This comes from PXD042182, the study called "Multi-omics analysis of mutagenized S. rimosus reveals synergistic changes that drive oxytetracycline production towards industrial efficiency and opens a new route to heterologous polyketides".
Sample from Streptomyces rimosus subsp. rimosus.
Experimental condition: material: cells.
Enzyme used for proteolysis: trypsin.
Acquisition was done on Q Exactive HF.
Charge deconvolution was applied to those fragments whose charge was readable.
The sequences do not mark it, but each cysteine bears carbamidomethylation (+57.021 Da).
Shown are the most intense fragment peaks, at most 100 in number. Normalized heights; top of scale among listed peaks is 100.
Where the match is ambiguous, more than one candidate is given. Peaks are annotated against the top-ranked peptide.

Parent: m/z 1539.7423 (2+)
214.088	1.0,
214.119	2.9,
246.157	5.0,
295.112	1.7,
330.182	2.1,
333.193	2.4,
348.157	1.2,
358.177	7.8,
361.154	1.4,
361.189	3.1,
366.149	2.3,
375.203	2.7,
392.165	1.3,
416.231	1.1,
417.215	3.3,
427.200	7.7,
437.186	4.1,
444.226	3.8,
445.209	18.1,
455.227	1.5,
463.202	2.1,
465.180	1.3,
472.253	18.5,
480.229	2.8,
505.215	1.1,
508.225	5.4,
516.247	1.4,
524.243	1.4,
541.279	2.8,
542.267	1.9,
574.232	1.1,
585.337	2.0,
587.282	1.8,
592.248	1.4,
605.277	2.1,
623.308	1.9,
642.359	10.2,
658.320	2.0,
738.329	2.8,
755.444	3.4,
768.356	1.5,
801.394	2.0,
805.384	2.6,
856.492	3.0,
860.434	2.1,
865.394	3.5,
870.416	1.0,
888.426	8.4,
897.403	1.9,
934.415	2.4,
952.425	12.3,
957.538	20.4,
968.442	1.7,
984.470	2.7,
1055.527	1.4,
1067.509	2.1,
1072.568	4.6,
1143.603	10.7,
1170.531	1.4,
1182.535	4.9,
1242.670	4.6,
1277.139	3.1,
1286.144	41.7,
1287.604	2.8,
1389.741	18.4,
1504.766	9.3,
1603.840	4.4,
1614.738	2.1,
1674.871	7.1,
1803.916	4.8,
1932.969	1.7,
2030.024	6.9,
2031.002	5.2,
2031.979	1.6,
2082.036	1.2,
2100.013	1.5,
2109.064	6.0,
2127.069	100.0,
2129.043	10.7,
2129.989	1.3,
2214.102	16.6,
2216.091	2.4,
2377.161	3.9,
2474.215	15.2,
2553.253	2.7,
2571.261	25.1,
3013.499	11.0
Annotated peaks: y2 246.157, y3 375.203, y4 472.253, y5 585.337, y6 642.359, y7 755.444, y8 856.492, y9 957.538, y10 1072.568, y11 1143.603, y12 1242.670, y13 1389.741, y14 1504.766, y15 1603.840, y16 1674.871, y17 1803.916, y18 1932.969, y19 2030.024, y20 2127.069, y21 2214.102, y22 2377.161, y23 2474.215, y24 2571.261, y24²⁺ 1286.144, b3 214.119, b4 361.189, b5 508.225, b6 605.277, b8 865.394, b9 952.425, y3-NH3 358.177, y4-NH3 455.227, y20-H2O 2109.064, y24-H2O 2553.253, y24-H2O²⁺ 1277.139, b5-CH4SO 444.226, b6-CH4SO 541.279, b8-CH4SO 801.394, b9-CH4SO 888.426, b9-H2O 934.415, a4 333.193, a5 480.229, int FM[+15.9949] 295.112, int PYS 348.157, int AFM[+15.9949] 366.149, int FM[+15.9949]P 392.165, int AAFM[+15.9949] 437.186, int PPYS 445.209, int AFM[+15.9949]P 463.202, int M[+15.9949]PPY 505.215, int PPEEAV 623.308
Likeliest peptide: AAAFM[+15.9949]PPYSPPEEAVDFVADTTLGLPEAR, 99%
Modified residues: oxidation on M5
Error: +0.3 ppm
Matched intensity: 83%
Cleavages seen: 25 of 28
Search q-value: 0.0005
Source protein: Acyl-CoA dehydrogenase YdbM (ydbM, A0ABY3ZDR6)
Species: Streptomyces rimosus
Precursor neutral mass: 3077.470 Da